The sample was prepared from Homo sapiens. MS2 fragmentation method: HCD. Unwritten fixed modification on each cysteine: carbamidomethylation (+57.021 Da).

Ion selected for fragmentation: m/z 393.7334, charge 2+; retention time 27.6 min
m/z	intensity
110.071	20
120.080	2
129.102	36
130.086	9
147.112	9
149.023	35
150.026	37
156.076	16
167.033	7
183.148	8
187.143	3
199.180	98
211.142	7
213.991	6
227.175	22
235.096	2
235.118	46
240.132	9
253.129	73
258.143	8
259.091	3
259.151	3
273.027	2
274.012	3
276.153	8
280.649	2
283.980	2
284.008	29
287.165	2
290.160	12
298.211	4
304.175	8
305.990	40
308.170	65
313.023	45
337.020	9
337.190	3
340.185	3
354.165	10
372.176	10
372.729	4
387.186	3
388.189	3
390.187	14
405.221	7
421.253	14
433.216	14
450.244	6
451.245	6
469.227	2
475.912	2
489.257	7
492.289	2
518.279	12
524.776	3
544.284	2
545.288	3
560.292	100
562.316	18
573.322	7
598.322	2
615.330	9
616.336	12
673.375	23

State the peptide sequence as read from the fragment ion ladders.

The 2+ precursor at m/z 393.7334 corresponds to a neutral mass of 785.452 Da.

In the y series, reading runs from the C-terminus and begins at water plus a proton (19.018):
y1 156.076: +137.058 = H
y2 253.129: +97.053 = P
y3 390.187: +137.058 = H
y4 489.257: +99.070 = V
y5 560.292: +71.035 = A
y6 673.375: +113.083 = L/I
Taking the last y ion from MH+ leaves 113.08 = L/I

Start at 1.007 (a proton) and follow the b series from the N-terminus:
b2 227.175: +226.168 = maybe L/I + L/I
b3 298.211: +71.036 = A

IIAVHPH, calculated mass 785.455 Da, is the peptide that was matched. Note that the steps do not separate L from I.

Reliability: 0.95
Peak assignments: 110.071 = imm H, 156.076 = y1+, 199.180 = a2+, 227.175 = b2+, 235.118 = y2-H2O+, 253.129 = y2+, 280.649 = y5++, 298.211 = b3+, 308.170 = int(AVH), 337.190 = y6++, 372.176 = y3-H2O+, 390.187 = y3+, 405.221 = int(AVHP), 421.253 = int(IAVH), 489.257 = y4+, 560.292 = y5+, 673.375 = y6+